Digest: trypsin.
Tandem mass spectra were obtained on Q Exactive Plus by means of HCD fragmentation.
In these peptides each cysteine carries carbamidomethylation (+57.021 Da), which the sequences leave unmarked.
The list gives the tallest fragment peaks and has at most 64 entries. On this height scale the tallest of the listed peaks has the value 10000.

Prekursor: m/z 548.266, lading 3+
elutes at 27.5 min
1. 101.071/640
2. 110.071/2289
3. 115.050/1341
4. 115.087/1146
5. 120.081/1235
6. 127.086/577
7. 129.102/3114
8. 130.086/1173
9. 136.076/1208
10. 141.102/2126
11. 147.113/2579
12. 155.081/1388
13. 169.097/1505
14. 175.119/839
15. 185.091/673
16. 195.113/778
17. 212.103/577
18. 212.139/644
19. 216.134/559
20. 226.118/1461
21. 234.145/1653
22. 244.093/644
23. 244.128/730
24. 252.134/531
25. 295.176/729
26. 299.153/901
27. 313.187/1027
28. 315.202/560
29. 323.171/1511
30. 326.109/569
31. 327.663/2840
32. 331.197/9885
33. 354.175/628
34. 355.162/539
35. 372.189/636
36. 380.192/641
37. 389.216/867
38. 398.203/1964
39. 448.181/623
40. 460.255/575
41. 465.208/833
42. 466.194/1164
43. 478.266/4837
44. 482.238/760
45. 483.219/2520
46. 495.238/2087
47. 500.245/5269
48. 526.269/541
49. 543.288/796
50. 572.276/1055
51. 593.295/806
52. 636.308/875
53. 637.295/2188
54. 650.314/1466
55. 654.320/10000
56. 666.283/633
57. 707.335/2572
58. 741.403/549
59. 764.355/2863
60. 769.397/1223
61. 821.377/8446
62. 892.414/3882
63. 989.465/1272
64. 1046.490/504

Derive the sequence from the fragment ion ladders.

In neutral form, the 3+ precursor at m/z 548.266 has a mass of 1641.776 Da.

y series | from C-terminus | start H2O + H+ (19.018):
y1 147.113: +128.095 = K
y2 234.145: +87.032 = S
y3 331.197: +97.052 = P
y4 478.266: +147.069 = F
y5 593.295: +115.029 = D
y6 650.314: +57.019 = G
y7 707.335: +57.021 = G
y8 764.355: +57.020 = G
y9 821.377: +57.022 = G
y10 892.414: +71.037 = A
y11 989.465: +97.051 = P
y12 1046.490: +57.025 = G
Interval from the last y ion to the full peptide (MH+): 596.29 = an unassigned stretch

b ladder, starting at 1.007 for a proton, read from the N-terminus:
b2 244.128: +243.121 = a gap, perhaps D + K, or G + W, or R + S
b3 372.189: +128.061 = Q
b4 500.245: +128.056 = Q
b6 654.320: +154.075 = a gap, perhaps G + P

The complement of y 1046.490 lies 97.06 from b 500.245: P

Reading, N- to C-terminus: (243.121 Da)QQPGPAGGGGDFPSK (unresolved stretches are given as masses).

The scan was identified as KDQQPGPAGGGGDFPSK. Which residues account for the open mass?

Gap 243.121 -> KD (243.122)
Total: 1641.775 Da calculated, 1641.776 Da from the precursor.

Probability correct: 99%
Peak identities:
101.071 imm. Q
115.050 int(GG)
120.081 imm. F
127.086 int(PG-CO)
129.102 y_1-H2O
130.086 y_1-NH3
141.102 int(PA-CO)
147.113 y_1
155.081 int(PG)
169.097 int(PA)
185.091 int(PS)
216.134 a_2
226.118 b_2-H2O
234.145 y_2
244.093 int(DQ)
244.128 b_2
252.134 int(PGP)
299.153 b_5^2+
313.187 y_3-H2O
323.171 int(PGPA)
327.663 b_6^2+
331.197 y_3
354.175 y_7^2+
355.162 b_3-NH3
372.189 b_3
380.192 int(QPGP)
460.255 y_4-H2O
478.266 y_4
482.238 b_4-H2O
483.219 b_4-NH3
495.238 y_11^2+
500.245 b_4
572.276 y_13^2+
593.295 y_5
636.308 y_14^2+
637.295 b_6-NH3
650.314 y_6
654.320 b_6
707.335 y_7
764.355 y_8
821.377 y_9
892.414 y_10
989.465 y_11
1046.490 y_12